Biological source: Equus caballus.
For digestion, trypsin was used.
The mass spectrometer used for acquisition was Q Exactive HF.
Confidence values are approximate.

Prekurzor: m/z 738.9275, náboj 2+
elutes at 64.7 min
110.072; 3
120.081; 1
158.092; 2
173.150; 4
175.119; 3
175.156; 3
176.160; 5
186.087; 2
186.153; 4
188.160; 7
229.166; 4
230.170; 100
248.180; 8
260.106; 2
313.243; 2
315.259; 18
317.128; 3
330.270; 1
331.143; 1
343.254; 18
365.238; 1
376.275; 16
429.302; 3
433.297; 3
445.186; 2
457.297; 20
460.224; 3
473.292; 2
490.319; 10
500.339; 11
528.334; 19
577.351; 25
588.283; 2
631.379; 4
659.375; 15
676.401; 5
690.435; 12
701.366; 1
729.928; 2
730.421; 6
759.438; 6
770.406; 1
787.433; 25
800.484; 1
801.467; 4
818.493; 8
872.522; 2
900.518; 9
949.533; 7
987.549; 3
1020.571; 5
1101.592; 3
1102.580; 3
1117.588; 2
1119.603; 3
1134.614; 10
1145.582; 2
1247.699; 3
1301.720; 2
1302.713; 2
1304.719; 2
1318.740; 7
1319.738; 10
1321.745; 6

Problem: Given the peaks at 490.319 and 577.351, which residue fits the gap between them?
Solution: The observed gap, 87.032, agrees with the residue mass of serine (S), 87.032.

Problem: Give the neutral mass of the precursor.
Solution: 1475.840 Da, obtained as 2 × (m/z − 1.00728).

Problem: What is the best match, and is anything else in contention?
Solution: (+229.16)-INAMQISNK(+229.16), secure

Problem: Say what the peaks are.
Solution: 158.092 [internal NA-28]; 186.087 [internal NA]; 230.170 [whole tag]; 260.106 [internal MQ]; 315.259 [a1]; 317.128 [internal NAM]; 331.143 [internal AMQ]; 343.254 [b1]; 376.275 [y1]; 429.302 [a2]; 445.186 [internal NAMQ]; 457.297 [b2]; 460.224 [internal MQIS]; 473.292 [y2-17]; 490.319 [y2]; 500.339 [a3]; 528.334 [b3]; 577.351 [y3]; 631.379 [a4]; 659.375 [b4]; 690.435 [y4]; 729.928 [prec-18(2+)]; 730.421 [prec-17(2+)]; 759.438 [a5]; 770.406 [b5-17]; 787.433 [b5]; 800.484 [y5-18]; 801.467 [y5-17]; 818.493 [y5]; 872.522 [a6]; 900.518 [b6]; 949.533 [y6]; 987.549 [b7]; 1020.571 [y7]; 1101.592 [b8]; 1117.588 [y8-17]; 1134.614 [y8]

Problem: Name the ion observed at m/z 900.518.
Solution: At m/z 900.518 the ion is b6, which denotes the first 6 residues (INAMQI), charge 1+.